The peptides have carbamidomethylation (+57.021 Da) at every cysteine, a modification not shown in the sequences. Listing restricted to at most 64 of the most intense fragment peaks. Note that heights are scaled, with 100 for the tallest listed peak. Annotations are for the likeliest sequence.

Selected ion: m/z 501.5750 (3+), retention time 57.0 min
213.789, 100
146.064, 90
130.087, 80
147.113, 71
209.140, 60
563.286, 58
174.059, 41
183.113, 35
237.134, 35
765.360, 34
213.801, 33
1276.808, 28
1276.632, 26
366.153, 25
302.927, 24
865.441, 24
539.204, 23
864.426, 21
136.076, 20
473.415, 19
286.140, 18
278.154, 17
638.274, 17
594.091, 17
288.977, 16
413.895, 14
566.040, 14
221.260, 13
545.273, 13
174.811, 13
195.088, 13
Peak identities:
130.087 y1-NH3
146.064 a1
147.113 y1
174.059 b1
209.140 int HV-CO
237.134 int HV
278.154 y2
286.140 int PST
366.153 int NNH
539.204 b4
545.273 y5-H2O
563.286 y5
638.274 b5
865.441 y8
Proposed sequence: (+42.01)-MNNHVSSKPSTMK
Match confidence: 0.99
Alternatives: none
Mods: acetylation on the N-terminus
Elemental formula: C61H103N19O21S2
Monoisotopic mass: 1501.7017 Da
Explained intensity: 57%
Protein's organism: Homo sapiens

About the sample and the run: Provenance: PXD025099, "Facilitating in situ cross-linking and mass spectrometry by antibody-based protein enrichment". The sample is from Homo sapiens. Conditions of this sample: material: cells; treatment: in situ cross-linking with DSS; extract: anti-CCT antibody immunoprecipitation. Proteins were proteolysed with trypsin. Precursors were fragmented using HCD; instrument: Q Exactive HF.